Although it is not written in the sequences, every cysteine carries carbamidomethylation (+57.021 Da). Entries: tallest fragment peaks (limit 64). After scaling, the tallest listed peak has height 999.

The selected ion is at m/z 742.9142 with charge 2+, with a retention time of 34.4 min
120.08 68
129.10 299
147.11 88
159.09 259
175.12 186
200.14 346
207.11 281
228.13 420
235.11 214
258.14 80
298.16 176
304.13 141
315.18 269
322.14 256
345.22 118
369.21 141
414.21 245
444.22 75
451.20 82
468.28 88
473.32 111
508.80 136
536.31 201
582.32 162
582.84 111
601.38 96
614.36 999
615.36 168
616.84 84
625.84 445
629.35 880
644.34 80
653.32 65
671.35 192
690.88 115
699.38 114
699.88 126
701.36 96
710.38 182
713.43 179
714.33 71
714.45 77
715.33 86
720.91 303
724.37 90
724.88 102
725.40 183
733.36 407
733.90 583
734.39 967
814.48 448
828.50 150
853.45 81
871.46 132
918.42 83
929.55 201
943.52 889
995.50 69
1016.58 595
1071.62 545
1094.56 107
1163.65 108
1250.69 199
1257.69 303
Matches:
#1 NIWKETVPQTLR (confidence 99%)
Modified residues: none
Monoisotopic mass: 1483.8147 Da
Matched intensity: 51%
Observed mass: 1483.814 Da
Order taken from the database: N1-I2, P8-L11
Annotated peaks: y5 (614.36), precursor-NH3 2+ (734.39), y8 (943.52), y10 2+ (629.35), y9 (1071.62), y7 (814.48), b2 (228.13), a2 (200.14), y10 (1257.69), internal WK (315.18), immonium W (159.09), b3 (414.21), y9 2+ (536.31), b5 (671.35), y1 (175.12), y6 (713.43), b7 (871.46), b7-H2O (853.45), internal KE (258.14), internal WKE (444.22)

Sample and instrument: Recorded for this sample: run type: standard. Fragmentation mode: HCD. No biological sample was used; the peptides were synthesised.